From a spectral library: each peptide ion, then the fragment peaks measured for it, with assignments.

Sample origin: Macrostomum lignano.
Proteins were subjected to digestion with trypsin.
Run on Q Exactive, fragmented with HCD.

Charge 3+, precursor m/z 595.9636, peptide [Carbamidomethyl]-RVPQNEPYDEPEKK
- 101.071[496] (imm(Q))
- 102.055[2219] (imm(E))
- 103.022[367]
- 104.017[571]
- 110.072[753]
- 115.021[1046]
- 115.087[290]
- 123.989[295]
- 129.102[2499] (y_1-H2O)
- 130.050[279]
- 130.086[463] (y_1-NH3)
- 132.011[1081]
- 134.027[451]
- 136.076[869] (imm(Y))
- 141.102[283]
- 143.016[345]
- 143.118[404]
- 144.048[616]
- 147.113[898] (y_1)
- 149.038[1077]
- 155.070[515]
- 159.076[1564]
- 160.043[2211]
- 161.027[303]
- 162.058[298]
- 167.093[675]
- 173.128[757]
- 175.119[452]
- 176.020[1282]
- 178.053[10000]
- 179.037[603]
- 180.049[663]
- 183.113[333]
- 187.071[3625]
- 192.015[410]
- 194.030[632]
- 200.139[659]
- 201.123[618]
- 210.025[4155]
- 212.021[394]
- 212.041[840]
- 214.130[319] (b_1)
- 216.098[492]
- 226.082[651]
- 226.118[591]
- 227.102[980]
- 233.128[1052]
- 236.041[732]
- 237.123[624]
- 240.134[532]
- 241.118[427]
- 244.093[504]
- 246.079[1809]
- 255.661[303]
- 256.177[290]
- 258.145[465]
- 261.123[279]
- 262.056[308]
- 269.658[600] (b_4++)
- 275.208[1061] (y_2)
- 285.203[1289] (a_2)
- 286.139[898]
- 313.198[3223] (b_2)
- 323.135[547]
- 326.680[490] (b_5++)
- 340.161[383] (internal PQN)
- 355.197[1283] (internal PEK)
- 356.071[280]
- 357.066[329]
- 369.177[361]
- 376.150[751] (internal PYD)
- 387.187[430]
- 391.201[462] (b_6++)
- 412.230[665]
- 427.277[865]
- 448.027[356]
- 453.719[444]
- 469.204[323] (internal PQNE)
- 501.302[1987] (y_4)
- 503.249[1019] (y_8++)
- 505.192[567] (internal EPYD)
- 510.314[407] (a_4)
- 538.310[2964] (b_4)
- 541.273[299]
- 612.336[498] (y_5-H2O)
- 624.355[370] (a_5)
- 630.344[511] (y_5)
- 642.319[1375]
- 652.352[2383] (b_5)
- 724.373[279]
- 745.371[859] (y_6)
- 753.398[905] (a_6)
- 760.317[432]
- 764.371[334] (b_6-NH3)
- 781.394[1832] (b_6)
- 805.382[1548]
- 859.384[330]
- 906.430[3000]
- 964.380[403]
- 1005.489[2812] (y_8)
Confidence: 0.85

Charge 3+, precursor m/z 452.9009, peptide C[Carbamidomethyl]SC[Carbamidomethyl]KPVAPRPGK
- 101.072[211]
- 102.056[240]
- 105.066[542]
- 110.072[1059]
- 111.056[260]
- 112.088[280] (imm(R-NH3))
- 115.087[1103]
- 116.017[778]
- 129.066[548]
- 129.103[7129] (y_1-H2O)
- 130.087[803] (y_1-NH3)
- 133.043[5596] (a_1)
- 136.076[216]
- 141.103[305]
- 143.118[231]
- 147.113[660] (y_1)
- 157.061[1057]
- 161.038[285]
- 169.134[2610] (internal PV-CO)
- 173.092[277]
- 175.054[568]
- 175.119[819]
- 183.150[238]
- 185.103[251]
- 195.113[234]
- 197.129[1076] (internal PV)
- 203.049[551]
- 204.135[327] (y_2)
- 209.165[298]
- 209.211[803]
- 209.224[246]
- 213.033[309]
- 220.075[2002] (a_2)
- 226.155[213] (internal KP)
- 230.060[241] (b_2-H2O)
- 231.044[281]
- 237.135[320]
- 246.092[208]
- 248.070[2324] (b_2)
- 254.162[2069] (internal PR)
- 268.166[556] (internal PVA)
- 268.601[240] (b_4++)
- 269.160[208] (y_5-NH3++)
- 271.122[1002]
- 272.107[925]
- 277.674[1550] (y_5++)
- 283.176[396] (y_3-H2O)
- 289.133[2045] (internal C[Carbamidomethyl]K)
- 297.228[273]
- 301.187[1455] (y_3)
- 313.192[465] (y_6++)
- 317.128[854] (b_5++)
- 325.199[421] (internal APR)
- 331.142[210]
- 343.660[803]
- 344.151[479]
- 352.665[2644]
- 366.662[270] (b_6++)
- 373.063[324]
- 376.166[231] (internal SC[Carbamidomethyl]K)
- 379.179[410]
- 388.184[1031]
- 390.090[1188] (b_3-H2O)
- 396.261[204] (internal KPVA)
- 408.101[1615] (b_3)
- 409.232[241]
- 411.253[1289] (y_8++)
- 425.128[223]
- 426.246[2212]
- 446.897[420] (parent-H2O+++)
- 447.229[586] (parent-NH3+++)
- 457.258[370]
- 457.291[300] (y_4)
- 475.301[459] (y_9++)
- 488.248[294]
- 497.283[1010]
- 518.186[234] (b_4-H2O)
- 519.168[631] (b_4-NH3)
- 521.321[275] (internal PVAPR)
- 536.196[728] (b_4)
- 536.331[646]
- 537.314[818] (y_5-NH3)
- 548.279[215]
- 554.342[10000] (y_5)
- 596.353[259]
- 598.833[527] (y_11++)
- 607.233[209]
- 607.368[264]
- 608.350[275] (y_6-NH3)
- 614.801[369]
- 616.222[572] (b_5-NH3)
- 625.379[5703] (y_6)
- 633.248[309] (b_5)
- 675.396[274]
- 693.405[1180]
- 715.293[431] (b_6-NH3)
- 724.447[1841] (y_7)
- 732.318[404] (b_6)
- 804.475[289] (y_8-NH3)
- 821.500[4758] (y_8)
Confidence: 0.99

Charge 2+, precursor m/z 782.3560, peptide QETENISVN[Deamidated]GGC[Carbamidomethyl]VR
- 101.071[1273] (a_1)
- 102.055[1077] (imm(E))
- 110.072[538]
- 115.021[376]
- 115.087[339]
- 120.081[306]
- 129.066[584]
- 129.102[1641]
- 130.050[268]
- 131.082[340]
- 133.043[372] (imm(C(cam)))
- 136.076[1842]
- 141.102[324]
- 143.118[529]
- 147.113[404]
- 155.081[332]
- 158.092[335] (y_1-NH3)
- 159.076[298]
- 160.042[1186]
- 167.081[390]
- 175.119[1979] (y_1)
- 176.020[549]
- 178.053[5845]
- 185.092[407]
- 187.071[296]
- 194.030[268]
- 195.076[1038]
- 198.087[548]
- 199.108[726]
- 200.139[1208] (internal NI-CO)
- 203.102[438] (internal ET-CO)
- 210.025[1804]
- 212.041[311]
- 212.103[1490]
- 213.087[2019] (internal ET-H2O)
- 226.082[623] (internal EN-H2O)
- 227.102[1014]
- 228.134[901] (internal NI)
- 230.113[2053] (a_2)
- 231.097[1598] (internal ET)
- 233.092[414]
- 240.098[1862] (b_2-H2O)
- 241.082[1216] (b_2-NH3)
- 244.093[841] (internal EN)
- 246.080[265]
- 251.102[280]
- 255.145[291]
- 258.108[2113] (b_2)
- 262.057[264]
- 272.171[269]
- 274.187[291] (y_2)
- 283.140[287]
- 297.155[359]
- 298.139[873]
- 314.135[370]
- 323.135[315]
- 324.118[1082]
- 327.129[685] (internal TEN-H2O)
- 341.145[983] (b_3-H2O)
- 342.129[1799] (b_3-NH3)
- 345.140[1913] (internal TEN)
- 358.208[378]
- 359.156[908] (b_3)
- 425.166[320]
- 452.177[262]
- 453.161[1365]
- 470.188[872] (b_4-H2O)
- 471.170[610] (b_4-NH3)
- 482.961[260]
- 488.199[325] (b_4)
- 491.239[418] (y_4)
- 522.182[386]
- 528.325[462]
- 548.261[8110] (y_5)
- 549.194[325]
- 557.218[407]
- 567.203[774]
- 568.190[269]
- 584.231[1044] (b_5-H2O)
- 585.213[1094] (b_5-NH3)
- 602.243[312] (b_5)
- 646.261[696] (y_6-NH3)
- 650.900[286]
- 663.287[7607] (y_6)
- 675.409[345]
- 697.314[725] (b_6-H2O)
- 698.298[1310] (b_6-NH3)
- 723.935[1709]
- 762.355[2812] (y_7)
- 764.345[364]
- 764.842[411]
- 773.350[2339] (parent-H2O++)
- 831.377[300] (y_8-H2O)
- 849.387[10000] (y_8)
- 859.372[271]
- 962.472[2261] (y_9)
- 998.443[297] (b_9-H2O)
- 1076.515[2198] (y_10)
- 1205.555[953] (y_11)
- 1306.604[2012] (y_12)
Confidence: 0.99

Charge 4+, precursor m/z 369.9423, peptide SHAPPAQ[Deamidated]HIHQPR
- 101.072[1060] (imm(Q))
- 102.056[1235]
- 110.072[10000] (imm(H))
- 112.087[375] (imm(R-NH3))
- 115.087[545]
- 116.071[372]
- 120.081[485]
- 122.072[169]
- 129.066[169]
- 129.103[1268]
- 130.087[165]
- 131.081[157]
- 136.076[391]
- 136.590[164] (y_2++)
- 138.066[618]
- 140.082[155]
- 141.102[1879] (internal AP-CO)
- 143.118[168]
- 147.113[366]
- 152.082[605]
- 154.086[375]
- 155.093[295]
- 156.077[349]
- 158.092[527] (y_1-NH3)
- 166.061[964]
- 167.093[731]
- 169.097[1162] (internal AP)
- 172.097[168]
- 173.092[348]
- 175.119[3464] (y_1)
- 178.134[160]
- 179.093[428]
- 181.097[285]
- 183.100[1515]
- 191.614[869]
- 195.088[533]
- 195.113[177] (internal PP)
- 197.104[867] (a_2)
- 197.128[576]
- 207.088[417] (b_2-H2O)
- 208.072[1227]
- 209.093[197]
- 209.103[667] (internal HA)
- 215.139[172]
- 219.088[909]
- 221.104[795]
- 223.156[1627] (internal HI-CO)
- 225.098[6094] (b_2)
- 231.626[173]
- 237.098[1327]
- 248.114[163]
- 249.098[2224]
- 251.150[1455] (internal HI)
- 255.145[564] (y_2-NH3)
- 266.125[940] (internal HQ)
- 266.150[438] (internal APP)
- 267.109[1747] (internal Q[Deamidated]H)
- 269.148[387] (y_4++)
- 272.172[4492] (y_2)
- 278.125[1094] (b_3-H2O)
- 296.135[6138] (b_3)
- 320.136[563]
- 334.151[6968]
- 338.146[1769] (internal AQ[Deamidated]H)
- 355.071[165]
- 362.183[315]
- 379.209[338] (internal IHQ)
- 380.192[595] (internal Q[Deamidated]HI)
- 382.220[389] (y_3-H2O)
- 383.204[947] (y_3-NH3)
- 385.182[345]
- 393.188[2111] (b_4)
- 394.220[1450] (y_6++)
- 395.192[426] (internal PPAQ[Deamidated])
- 400.231[2417] (y_3)
- 407.203[477]
- 414.194[170] (b_8++)
- 414.695[278]
- 423.235[294]
- 435.199[478] (internal PAQ[Deamidated]H)
- 449.735[900]
- 451.229[377] (internal AQ[Deamidated]HI)
- 458.740[427] (y_7++)
- 472.250[149]
- 494.260[641] (y_8++)
- 494.762[801]
- 499.243[151]
- 502.252[364]
- 520.262[395] (y_4-NH3)
- 532.251[419] (internal PPAQ[Deamidated]H)
- 537.290[6514] (y_4)
- 542.787[1300] (y_9++)
- 548.282[354] (internal PAQ[Deamidated]HI)
- 633.346[308] (y_5-NH3)
- 650.375[3091] (y_5)
- 685.339[148] (internal PAQ[Deamidated]HIH)
- 690.319[154] (b_7)
- 748.217[155]
- 782.396[172]
- 787.434[848] (y_6)
Confidence: 0.99

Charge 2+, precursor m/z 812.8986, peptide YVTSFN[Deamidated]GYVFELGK
- 101.071[190]
- 102.055[152] (imm(E))
- 110.072[280]
- 116.071[256]
- 120.081[3479] (imm(F))
- 128.107[115]
- 129.102[1110] (y_1-H2O)
- 130.086[304] (y_1-NH3)
- 133.061[272]
- 133.086[264]
- 136.076[9355] (imm(Y))
- 141.102[149]
- 143.081[192]
- 143.118[407]
- 145.061[133]
- 147.113[576] (y_1)
- 159.091[213]
- 160.043[157]
- 161.092[692] (internal TS-CO)
- 167.093[136]
- 169.097[227]
- 169.133[119]
- 171.076[686] (internal TS-H2O)
- 173.129[245] (internal VT-CO)
- 175.119[219]
- 176.020[139]
- 178.053[485]
- 183.113[155] (internal VT-H2O)
- 186.123[399] (y_2-H2O)
- 187.144[211]
- 189.087[627] (internal TS)
- 190.123[210]
- 197.128[166]
- 199.180[125]
- 201.123[642] (internal VT)
- 204.134[1818] (y_2)
- 207.113[581] (internal SF-CO)
- 210.025[416]
- 212.103[323]
- 215.139[206]
- 216.098[133]
- 229.118[118]
- 229.154[291]
- 235.108[202] (internal SF)
- 235.144[10000] (a_2)
- 240.134[116]
- 242.186[214]
- 247.144[182] (internal VF)
- 249.123[118] (internal FE-CO)
- 252.133[252]
- 262.151[188]
- 263.102[193] (internal FN[Deamidated])
- 263.139[4094] (b_2)
- 270.145[244]
- 277.118[453] (internal FE)
- 308.123[137]
- 311.138[115]
- 317.218[1473] (y_3)
- 318.144[657] (internal TSF-H2O)
- 320.124[142] (internal FN[Deamidated]G)
- 320.160[317] (internal GYV)
- 336.119[552] (internal N[Deamidated]GY)
- 336.154[167] (internal TSF)
- 337.191[217]
- 346.175[431] (b_3-H2O)
- 364.186[666] (b_3)
- 376.186[282] (internal VFE)
- 388.187[119]
- 389.181[207]
- 390.203[149] (internal FEL)
- 407.193[307]
- 415.197[289]
- 428.250[372] (y_4-H2O)
- 433.208[370] (b_4-H2O)
- 435.187[479] (internal N[Deamidated]GYV)
- 437.181[205]
- 446.260[1013] (y_4)
- 455.192[152]
- 490.193[120]
- 539.250[138] (internal YVFE)
- 552.208[257]
- 554.259[220]
- 582.254[387]
- 593.329[1718] (y_5)
- 635.246[119]
- 651.277[199]
- 683.306[123]
- 692.397[759] (y_6)
- 693.288[137]
- 711.297[312]
- 752.325[167] (b_7-H2O)
- 824.380[242]
- 855.459[367] (y_7)
- 912.482[964] (y_8)
- 1009.492[169] (y_9-H2O)
- 1026.554[214]
- 1027.507[1956] (y_9)
- 1174.578[744] (y_10)
- 1261.609[503] (y_11)
- 1362.658[961] (y_12)
Confidence: 0.99